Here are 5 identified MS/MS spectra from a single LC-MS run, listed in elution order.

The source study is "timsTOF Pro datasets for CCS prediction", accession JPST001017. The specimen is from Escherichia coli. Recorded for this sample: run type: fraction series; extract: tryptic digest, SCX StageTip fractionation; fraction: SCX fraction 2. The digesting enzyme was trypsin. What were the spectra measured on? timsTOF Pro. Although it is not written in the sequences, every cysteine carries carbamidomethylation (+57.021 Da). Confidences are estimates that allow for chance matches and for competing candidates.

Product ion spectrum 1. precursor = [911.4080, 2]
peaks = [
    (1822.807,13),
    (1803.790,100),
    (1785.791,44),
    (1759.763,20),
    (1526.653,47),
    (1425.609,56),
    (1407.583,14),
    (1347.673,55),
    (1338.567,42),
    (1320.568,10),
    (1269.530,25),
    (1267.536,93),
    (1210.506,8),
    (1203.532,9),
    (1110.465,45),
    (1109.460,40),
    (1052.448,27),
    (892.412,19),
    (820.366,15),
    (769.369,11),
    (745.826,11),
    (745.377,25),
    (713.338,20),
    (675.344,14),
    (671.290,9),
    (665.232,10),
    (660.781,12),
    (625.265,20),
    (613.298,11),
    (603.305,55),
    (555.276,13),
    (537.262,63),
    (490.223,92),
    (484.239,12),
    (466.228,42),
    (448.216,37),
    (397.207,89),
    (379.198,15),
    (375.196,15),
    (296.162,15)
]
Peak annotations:
1267.54 → y12
490.22 → y4
397.21 → b4
537.26 → b6-H2O
1425.61 → y14
603.31 → y5
1526.65 → y15
1110.47 → y10 isotope
466.23 → b5-H2O
1338.57 → y13
1109.46 → y10
1052.45 → y9
745.38 → y7
713.34 → b8
625.27 → y12-H2O++
892.41 → y8
820.37 → y16++
296.16 → b3
379.20 → b4-H2O
375.20 → y3
1407.58 → y14-H2O
555.28 → b6
484.24 → b5
660.78 → y13-H2O++
1320.57 → y13-H2O
1203.53 → y12-CH4SO
1210.51 → y11
Leading candidate: [Gln->pyro-Glu]-QAITSAGTGCM[Oxidation]AALDAER
Match confidence: almost certain
Alternatives: n/a
Formula: C72H120N22O29S2 | Calculated monoisotopic mass: 1820.8033 Da | Error: -1.0 ppm | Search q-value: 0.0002

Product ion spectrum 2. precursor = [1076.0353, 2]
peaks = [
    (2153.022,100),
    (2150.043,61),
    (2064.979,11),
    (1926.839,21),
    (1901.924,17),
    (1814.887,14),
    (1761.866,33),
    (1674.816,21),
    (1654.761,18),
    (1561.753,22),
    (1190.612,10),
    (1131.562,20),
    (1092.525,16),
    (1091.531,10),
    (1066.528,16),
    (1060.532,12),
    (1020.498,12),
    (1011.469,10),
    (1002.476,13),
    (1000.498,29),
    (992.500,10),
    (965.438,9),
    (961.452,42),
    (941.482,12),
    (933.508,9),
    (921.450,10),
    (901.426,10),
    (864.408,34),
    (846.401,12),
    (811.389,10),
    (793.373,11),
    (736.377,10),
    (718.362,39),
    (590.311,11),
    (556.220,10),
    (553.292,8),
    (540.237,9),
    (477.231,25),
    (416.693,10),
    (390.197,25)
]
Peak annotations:
961.45 → y10
718.36 → y8
864.41 → b9
1761.87 → b19
477.23 → y5
390.20 → y4
1561.75 → b17
1674.82 → b18
1131.56 → y12
1901.92 → b21-H2O
1814.89 → b20-H2O
1002.48 → b11-H2O
1060.53 → y11
1020.50 → b11
846.40 → b9-H2O
590.31 → y6
793.37 → b8
1190.61 → b13
992.50 → a11
1091.53 → b12
Leading candidate: VSISTTM[Oxidation]GAGVAVDQAGLSASVN
Match confidence: highly likely
Alternatives: n/a
Formula: C88H151N25O35S | Calculated monoisotopic mass: 2150.0525 Da | Error: +1.6 ppm | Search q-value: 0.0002

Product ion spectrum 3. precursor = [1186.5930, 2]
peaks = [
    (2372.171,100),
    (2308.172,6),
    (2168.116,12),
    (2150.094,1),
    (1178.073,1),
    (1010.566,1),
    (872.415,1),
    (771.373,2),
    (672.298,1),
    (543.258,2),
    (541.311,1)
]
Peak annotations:
2372.17 → parent
2168.12 → y20
543.26 → b5
771.37 → b7
672.30 → b6
2150.09 → y20-H2O
1178.07 → parent-NH3++
541.31 → y5
1010.57 → y10
872.42 → b8
Leading candidate: GM[Oxidation]PQIEVTFDIDADGILHVSAK
Match confidence: highly likely
Alternatives: n/a
Formula: C104H166N26O35S | Calculated monoisotopic mass: 2371.1730 Da | Error: -0.6 ppm | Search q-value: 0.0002

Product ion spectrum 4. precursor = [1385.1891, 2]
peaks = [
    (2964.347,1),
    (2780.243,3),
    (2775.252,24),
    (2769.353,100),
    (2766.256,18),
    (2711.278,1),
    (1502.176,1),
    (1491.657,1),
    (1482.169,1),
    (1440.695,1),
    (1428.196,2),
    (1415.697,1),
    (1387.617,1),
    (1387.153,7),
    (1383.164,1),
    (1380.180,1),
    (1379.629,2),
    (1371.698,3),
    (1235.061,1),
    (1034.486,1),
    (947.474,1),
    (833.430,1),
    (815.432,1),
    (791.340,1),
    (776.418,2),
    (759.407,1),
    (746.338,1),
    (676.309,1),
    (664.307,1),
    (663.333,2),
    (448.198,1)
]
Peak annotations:
2769.35 → parent
663.33 → b6
776.42 → b7
947.47 → b10
815.43 → b8-H2O
676.31 → y6
791.34 → y7
833.43 → b8
448.20 → y4
Leading candidate: TIAVYDLGGGTFDISIIEIDEVDGEK
Match confidence: highly likely
Alternatives: n/a
Formula: C123H193N27O45 | Calculated monoisotopic mass: 2768.3644 Da | Error: -0.3 ppm | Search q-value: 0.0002

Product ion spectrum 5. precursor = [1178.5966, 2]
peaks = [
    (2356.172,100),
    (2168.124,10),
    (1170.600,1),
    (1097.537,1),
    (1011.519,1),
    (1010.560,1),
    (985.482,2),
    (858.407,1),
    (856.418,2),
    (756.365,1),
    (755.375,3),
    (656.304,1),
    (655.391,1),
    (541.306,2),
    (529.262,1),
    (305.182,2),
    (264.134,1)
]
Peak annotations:
2356.17 → parent
2168.12 → y20
755.38 → b7
541.31 → y5
305.18 → y3
985.48 → b9-H2O
856.42 → b8
1010.56 → y10
656.30 → b6
Leading candidate: GMPQIEVTFDIDADGILHVSAK
Match confidence: highly likely
Alternatives: n/a
Formula: C104H166N26O34S | Calculated monoisotopic mass: 2355.1780 Da | Error: +0.3 ppm | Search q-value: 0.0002